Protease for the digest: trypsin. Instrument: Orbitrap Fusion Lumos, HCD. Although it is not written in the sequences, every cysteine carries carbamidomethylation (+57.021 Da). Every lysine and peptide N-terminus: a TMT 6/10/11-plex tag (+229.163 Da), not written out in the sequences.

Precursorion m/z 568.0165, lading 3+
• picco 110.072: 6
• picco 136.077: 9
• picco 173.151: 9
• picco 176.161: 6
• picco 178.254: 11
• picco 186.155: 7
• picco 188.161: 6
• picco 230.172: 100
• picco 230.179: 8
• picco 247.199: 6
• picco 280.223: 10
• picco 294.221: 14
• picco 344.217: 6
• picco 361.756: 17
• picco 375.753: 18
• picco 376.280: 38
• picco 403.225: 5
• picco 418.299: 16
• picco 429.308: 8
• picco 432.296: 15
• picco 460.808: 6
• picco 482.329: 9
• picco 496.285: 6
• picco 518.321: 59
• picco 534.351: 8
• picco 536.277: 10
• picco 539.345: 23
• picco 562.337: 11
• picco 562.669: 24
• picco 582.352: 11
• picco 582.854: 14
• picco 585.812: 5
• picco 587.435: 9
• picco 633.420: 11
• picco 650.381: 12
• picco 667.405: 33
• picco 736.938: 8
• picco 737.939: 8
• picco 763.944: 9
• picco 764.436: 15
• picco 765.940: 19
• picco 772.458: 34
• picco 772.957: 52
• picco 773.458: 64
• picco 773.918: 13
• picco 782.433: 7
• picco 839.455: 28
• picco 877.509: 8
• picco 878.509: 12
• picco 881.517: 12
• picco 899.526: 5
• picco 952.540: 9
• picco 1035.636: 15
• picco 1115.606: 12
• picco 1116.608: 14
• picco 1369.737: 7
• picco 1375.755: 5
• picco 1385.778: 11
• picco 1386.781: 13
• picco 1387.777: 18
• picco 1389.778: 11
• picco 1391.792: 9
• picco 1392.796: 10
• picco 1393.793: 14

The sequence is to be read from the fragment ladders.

The neutral mass calculated from the precursor m/z 568.0165 and charge 3+ is 1701.028 Da.

Start at 19.018 (water plus a proton) and follow the y series from the C-terminus:
y1 376.280: +357.262 = K(+229.16)
y2 539.345: +163.065 = Y
y3 667.405: +128.060 = Q
y4 782.433: +115.028 = D
y5 839.455: +57.022 = G
y6 952.540: +113.085 = L/I
y7 1115.606: +163.066 = Y
Between the last y ion and the whole peptide (MH+): 586.43 = K(+229.16) with the terminal +229.16

From a start of one proton (1.007), the b ions read from the N-terminal end:
b1 587.435: +586.428 = K(+229.16) with the terminal +229.16
b? 1035.636: +448.201 = an open gap
Spacing between the final b ion and MH+ minus water: 648.39 = an open gap

It matches KYLGDQYK, which is 1701.007 Da by calculation. Note that the steps do not separate L from I.

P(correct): 0.99
Ion assignments: 230.17 intact tag | 518.32 b5(2+) | 376.28 y1 | 667.41 y3 | 839.46 y5 | 539.35 y2 | 375.75 b2(2+) | 432.30 b3(2+) | 1035.64 b5 | 1116.61 y7 13C | 582.85 b6(2+) 13C | 294.22 b1(2+) | 1115.61 y7 | 650.38 y3-NH3 | 582.35 b6(2+) | 562.34 precursor-NH3(3+) | 587.44 b1 | 136.08 imm(Y) | 952.54 y6 | 782.43 y4 | 460.81 b4(2+)